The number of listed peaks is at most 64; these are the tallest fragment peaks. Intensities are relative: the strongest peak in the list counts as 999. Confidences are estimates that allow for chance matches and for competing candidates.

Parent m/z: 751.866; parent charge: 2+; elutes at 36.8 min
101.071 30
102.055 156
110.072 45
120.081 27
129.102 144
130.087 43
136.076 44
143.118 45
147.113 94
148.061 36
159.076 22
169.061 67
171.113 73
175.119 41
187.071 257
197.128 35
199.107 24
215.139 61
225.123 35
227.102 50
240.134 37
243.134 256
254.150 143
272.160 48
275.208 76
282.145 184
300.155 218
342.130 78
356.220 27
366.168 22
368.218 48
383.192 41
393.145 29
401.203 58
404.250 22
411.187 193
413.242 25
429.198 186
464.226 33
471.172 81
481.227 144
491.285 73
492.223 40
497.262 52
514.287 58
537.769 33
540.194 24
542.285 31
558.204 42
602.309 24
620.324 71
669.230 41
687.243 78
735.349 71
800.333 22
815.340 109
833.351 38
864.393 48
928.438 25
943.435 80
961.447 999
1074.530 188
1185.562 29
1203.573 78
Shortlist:
- EGLELPEDESEKK, probability 0.99
Modified residues: none; Chemical formula: C63H103N15O27; Calculated monoisotopic mass: 1501.7148 Da; Share of listed intensity explained: 83%; Bond coverage: 11 of 12; From protein: Heat shock protein 83 (Hsp83, P02828); Organism: Drosophila melanogaster; Neutral mass: 1501.717 Da; Order taken from the database: E1-G2
Labelled peaks:
102.055,a(1)
129.102,y(1)-H2O
130.087,y(1)-NH3
143.118,internal GL-CO
147.113,y(1)
159.076,a(2)
169.061,b(2)-H2O
171.113,internal GL
187.071,b(2)
199.107,internal PE-CO
215.139,internal LE-CO
225.123,internal LE-H2O
227.102,internal PE
243.134,internal LE
272.160,a(3)
275.208,y(2)
282.145,b(3)-H2O
300.155,b(3)
342.130,internal PED
356.220,internal LEL
401.203,a(4)
404.250,y(3)
411.187,b(4)-H2O
413.242,internal GLEL
429.198,b(4)
471.172,internal PEDE
481.227,y(8)^2+
491.285,y(4)
514.287,a(5)
537.769,y(9)^2+
542.285,b(5)
558.204,internal PEDES
602.309,y(5)-H2O
620.324,y(5)
687.243,internal PEDESE
735.349,y(6)
864.393,y(7)
943.435,y(8)-H2O
961.447,y(8)
1074.530,y(9)
1185.562,y(10)-H2O
1203.573,y(10)

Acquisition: Sample organism: Drosophila melanogaster. Proteins were subjected to digestion with trypsin. Fragmentation was carried out by HCD, with Q Exactive as the instrument.